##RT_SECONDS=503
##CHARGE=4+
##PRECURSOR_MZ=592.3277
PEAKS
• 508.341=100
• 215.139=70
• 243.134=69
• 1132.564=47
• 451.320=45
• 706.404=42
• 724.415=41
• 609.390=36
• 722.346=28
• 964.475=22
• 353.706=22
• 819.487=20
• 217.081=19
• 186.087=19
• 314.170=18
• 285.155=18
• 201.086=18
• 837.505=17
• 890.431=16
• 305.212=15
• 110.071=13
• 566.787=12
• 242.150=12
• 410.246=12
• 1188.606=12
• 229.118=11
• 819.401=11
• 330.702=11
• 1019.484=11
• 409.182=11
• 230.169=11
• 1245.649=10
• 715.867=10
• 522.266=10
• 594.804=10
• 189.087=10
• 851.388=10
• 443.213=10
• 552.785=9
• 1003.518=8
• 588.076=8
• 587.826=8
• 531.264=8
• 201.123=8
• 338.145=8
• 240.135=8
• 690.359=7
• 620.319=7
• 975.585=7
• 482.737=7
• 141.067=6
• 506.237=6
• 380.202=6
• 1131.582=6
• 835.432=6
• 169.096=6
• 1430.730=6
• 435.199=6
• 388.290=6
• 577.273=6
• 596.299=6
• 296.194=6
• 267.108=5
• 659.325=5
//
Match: LEAELAAHEPAIQGVLDTGK(tmtpro) [99%]
Modified residues: a TMTpro tag on K20 | Precursor mass error: +0.1 ppm | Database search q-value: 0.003 | Protein: Spectrin alpha chain, non-erythrocytic 1 (SPTAN1, Q13813) | Observed mass: 2365.282 Da | Residues whose order the peaks leave open: L1-E2, L5-H8, Q13-G14
Fragment ions: 508.34 is y2, 215.14 is a2, 243.13 is b2, 1132.56 is b11, 451.32 is y1, 706.40 is y4-H2O, 724.42 is y4, 609.39 is y3, 964.48 is b9, 353.71 is y4-H2O++, 819.49 is y5-H2O, 217.08 is internal DT, 186.09 is internal QG, 314.17 is b3, 285.16 is internal QGV, 201.09 is internal EA, 837.51 is y5, 305.21 is tag ion, 110.07 is Imm-H, 566.79 is b11++, 242.15 is internal IQ, 410.25 is y5-H2O++, 229.12 is internal LD, 409.18 is internal AAHE, 1245.65 is b12, 715.87 is b14++, 522.27 is b10-H2O++, 189.09 is internal DT-CO, 443.21 is b4, 588.08 is precursor-NH3++++, 587.83 is precursor-H2O++++, 531.26 is b10++, 201.12 is internal LD-CO, 338.15 is internal AHE, 975.59 is y7-H2O, 482.74 is b9++, 835.43 is b8, 169.10 is internal PA, 1430.73 is b14, 435.20 is internal AHEP, 296.19 is y3-H2O++, 267.11 is internal HE

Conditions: This sample is of Homo sapiens origin. Experimental condition: run type: fraction series; material: spinal cord tissue; extract: high-pH reversed-phase peptide fraction; fraction: 55. Proteins were digested with trypsin. Acquired on Orbitrap Astral with HCD.